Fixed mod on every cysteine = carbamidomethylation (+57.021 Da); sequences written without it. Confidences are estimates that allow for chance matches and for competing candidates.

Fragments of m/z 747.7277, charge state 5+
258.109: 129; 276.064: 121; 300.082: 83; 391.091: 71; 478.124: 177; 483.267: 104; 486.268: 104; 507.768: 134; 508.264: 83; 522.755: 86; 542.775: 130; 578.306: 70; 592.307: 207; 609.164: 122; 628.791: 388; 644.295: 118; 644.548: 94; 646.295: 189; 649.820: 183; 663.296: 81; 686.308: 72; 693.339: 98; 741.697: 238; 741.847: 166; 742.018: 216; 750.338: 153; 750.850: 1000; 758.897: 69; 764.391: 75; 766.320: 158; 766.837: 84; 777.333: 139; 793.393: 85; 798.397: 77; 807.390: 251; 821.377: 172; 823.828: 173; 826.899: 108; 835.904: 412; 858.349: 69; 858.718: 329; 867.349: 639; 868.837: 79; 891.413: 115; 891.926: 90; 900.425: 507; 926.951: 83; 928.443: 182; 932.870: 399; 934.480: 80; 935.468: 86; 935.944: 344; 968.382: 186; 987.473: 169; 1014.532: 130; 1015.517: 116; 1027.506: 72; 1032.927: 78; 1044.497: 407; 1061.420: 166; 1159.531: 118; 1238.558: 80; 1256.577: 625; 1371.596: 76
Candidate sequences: {"PKIEHTYTGGVDSDLGEAMSDCDPDGPLMCHTTK": "99%"}
Mods: only the fixed ones
Calculated mass: 3733.6004 Da
Bonds covered: 21 of 33
Protein: 116 kDa U5 small nuclear ribonucleoprotein component (Eftud2, O08810)
Position in protein: 446-479
Species: Mus musculus
Order not fixed by the main ion series: P1-G9, P27-L28, H31-K34
Peak annotations: 750.850 -> b14++ | 867.349 -> y15++ | 1256.577 -> y11 | 900.425 -> b17++ | 835.904 -> b16++ | 1044.497 -> y9 | 932.870 -> y16++ | 628.791 -> y11++ | 935.944 -> b18++ | 807.390 -> b15++ | 592.307 -> b11++ | 646.295 -> y5 | 968.382 -> y17++ | 649.820 -> b12++ | 478.124 -> int SDCD | 823.828 -> y14++ | 987.473 -> y8 | 741.847 -> b14-H2O++ | 1061.420 -> y19++ | 766.320 -> y13++ | 777.333 -> y6 | 542.775 -> b10++ | 258.109 -> int GEA | 276.064 -> int DC | 1159.531 -> y10 | 891.413 -> b17-H2O++ | 826.899 -> b16-H2O++ | 486.268 -> y4 | 693.339 -> b13++ | 891.926 -> b17-H2O++ isotope | 522.755 -> y9++ | 926.951 -> b18-H2O++ | 1238.558 -> y11-H2O | 798.397 -> b15-H2O++ | 1371.596 -> y12 | 1027.506 -> b9 | 686.308 -> y12++ | 391.091 -> int DCD | 858.349 -> y15-H2O++

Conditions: This sample is of Mus musculus origin. Recorded for this sample: strain: E14TG2a embryonic stem cells; material: nuclear extract; genotype: 3xHA-E2F6 expressing; treatment: anti-HA immunoprecipitation. Spectrometer: Q Exactive Plus.